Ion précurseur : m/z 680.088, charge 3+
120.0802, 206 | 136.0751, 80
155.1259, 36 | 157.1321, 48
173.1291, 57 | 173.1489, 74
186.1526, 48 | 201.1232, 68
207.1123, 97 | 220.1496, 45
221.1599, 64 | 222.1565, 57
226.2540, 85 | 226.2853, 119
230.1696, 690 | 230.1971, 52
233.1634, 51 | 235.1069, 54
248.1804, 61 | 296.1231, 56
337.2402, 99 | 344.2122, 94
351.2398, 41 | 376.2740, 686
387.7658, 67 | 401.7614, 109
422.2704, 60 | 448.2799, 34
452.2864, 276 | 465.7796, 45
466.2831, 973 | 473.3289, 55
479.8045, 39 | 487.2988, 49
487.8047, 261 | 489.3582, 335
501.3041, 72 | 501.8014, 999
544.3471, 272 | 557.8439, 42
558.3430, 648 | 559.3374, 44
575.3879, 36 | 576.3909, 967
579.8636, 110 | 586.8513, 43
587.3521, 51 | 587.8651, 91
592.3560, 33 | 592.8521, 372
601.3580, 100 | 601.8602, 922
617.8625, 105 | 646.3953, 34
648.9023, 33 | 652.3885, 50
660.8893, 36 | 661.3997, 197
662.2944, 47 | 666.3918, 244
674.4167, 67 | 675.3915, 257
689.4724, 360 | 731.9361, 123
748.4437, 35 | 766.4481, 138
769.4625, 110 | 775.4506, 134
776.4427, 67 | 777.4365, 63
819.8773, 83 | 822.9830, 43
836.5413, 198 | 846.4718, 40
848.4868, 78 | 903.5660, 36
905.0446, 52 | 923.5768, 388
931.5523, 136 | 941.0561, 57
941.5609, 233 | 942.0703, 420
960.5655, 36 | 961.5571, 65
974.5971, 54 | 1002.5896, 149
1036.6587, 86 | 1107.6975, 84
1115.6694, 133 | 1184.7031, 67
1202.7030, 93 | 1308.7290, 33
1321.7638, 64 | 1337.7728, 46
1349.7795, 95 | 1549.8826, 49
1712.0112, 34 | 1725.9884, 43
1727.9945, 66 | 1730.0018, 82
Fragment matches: 376.2740 (y1 +K[+229.1629]); 489.3582 (y2 +L); 689.4724 (y4 +SI); 974.5971 (b6); 487.8047 (b6(2+)); 544.3471 (b7(2+) +L); 617.8625 (b8(2+) +F); 1349.7795 (b9 +D); 675.3915 (b9(2+)); 1549.8826 (b11 +SI); 775.4506 (b11(2+)); 1321.7638 (y9-H2O); 661.3997 (y9-H2O(2+)); 666.3918 (b9-H2O(2+)); 766.4481 (b11-H2O(2+)); 822.9830 (b12-H2O(2+)); 674.4167 (precursor-NH3(3+)); 120.0802 (immonium F); 230.1696 (intact tag)
Proposed peptide: ELVK[+229.1629]QFLFDSILK[+229.1629] [0.40] or ELVK[+229.1629]QFLFDISLK[+229.1629] [0.15]
The peaks leave doubt about the order of one residue pair.

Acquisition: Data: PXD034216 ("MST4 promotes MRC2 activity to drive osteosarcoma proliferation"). Origin (species): Homo sapiens. Conditions of this sample: strain: SaOS-2; material: osteosarcoma cells; tmt mix: MST4 overexpression and empty vector control, three replicates each. Protease for the digest: trypsin. Which instrument and fragmentation? Orbitrap Fusion and HCD.